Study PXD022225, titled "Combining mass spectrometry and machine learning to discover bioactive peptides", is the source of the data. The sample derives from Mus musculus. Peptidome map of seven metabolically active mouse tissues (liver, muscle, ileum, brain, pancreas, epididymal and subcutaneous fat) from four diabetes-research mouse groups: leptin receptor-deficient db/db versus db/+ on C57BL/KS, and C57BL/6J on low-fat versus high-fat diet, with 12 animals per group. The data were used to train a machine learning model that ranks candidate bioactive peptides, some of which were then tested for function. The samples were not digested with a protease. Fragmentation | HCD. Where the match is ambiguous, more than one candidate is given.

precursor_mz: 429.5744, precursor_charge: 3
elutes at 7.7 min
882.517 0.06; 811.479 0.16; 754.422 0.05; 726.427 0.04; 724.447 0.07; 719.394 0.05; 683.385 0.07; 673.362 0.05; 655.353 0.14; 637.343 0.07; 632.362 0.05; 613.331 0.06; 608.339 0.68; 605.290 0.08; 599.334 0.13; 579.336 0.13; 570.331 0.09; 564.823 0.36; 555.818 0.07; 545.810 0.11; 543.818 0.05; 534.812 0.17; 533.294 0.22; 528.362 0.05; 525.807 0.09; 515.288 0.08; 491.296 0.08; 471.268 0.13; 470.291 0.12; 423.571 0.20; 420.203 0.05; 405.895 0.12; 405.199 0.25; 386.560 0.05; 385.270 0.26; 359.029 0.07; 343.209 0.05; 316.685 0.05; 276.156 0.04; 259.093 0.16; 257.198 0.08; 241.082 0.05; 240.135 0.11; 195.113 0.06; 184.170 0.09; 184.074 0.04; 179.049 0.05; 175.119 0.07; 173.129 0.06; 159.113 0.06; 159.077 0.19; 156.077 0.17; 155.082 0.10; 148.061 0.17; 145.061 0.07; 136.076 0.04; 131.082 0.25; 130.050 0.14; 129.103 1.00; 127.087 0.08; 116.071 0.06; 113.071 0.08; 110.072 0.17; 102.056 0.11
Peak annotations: 148.061 y1; 405.199 y3; 533.294 y4; 632.362 y5; 316.685 y5^2; 719.394 y6; 515.288 y9^2; 564.823 y10^2; 608.339 y11^2; 405.895 y11^3; 159.077 b2; 471.268 b5; 655.353 b7; 754.422 b8; 882.517 b9; 570.331 b11^2; 130.050 y1-H2O; 259.093 y2-H2O; 555.818 y10-H2O^2; 599.334 y11-H2O^2; 240.135 b3-H2O; 637.343 b7-H2O; 131.082 a2; 726.427 a8; 423.571 precursor-H2O^3; 127.087 int. GP-CO; 155.082 int. GP; 257.198 int. KK; 343.209 int. SVR; 102.056 imm E
Match: ASVRGPSVKKEE
Match confidence: 0.99
Modifications: none; Calculated mass: 1285.6990 Da; Mass error: +1.8 ppm; Backbone bonds with an ion: 9 of 11; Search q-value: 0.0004; Protein match: B-cell receptor-associated protein 31 (Bcap31, Q61335); Taxon: Mus musculus; Precursor neutral mass: 1285.701 Da; Stretches of unproven order: R4-G5, K10-E11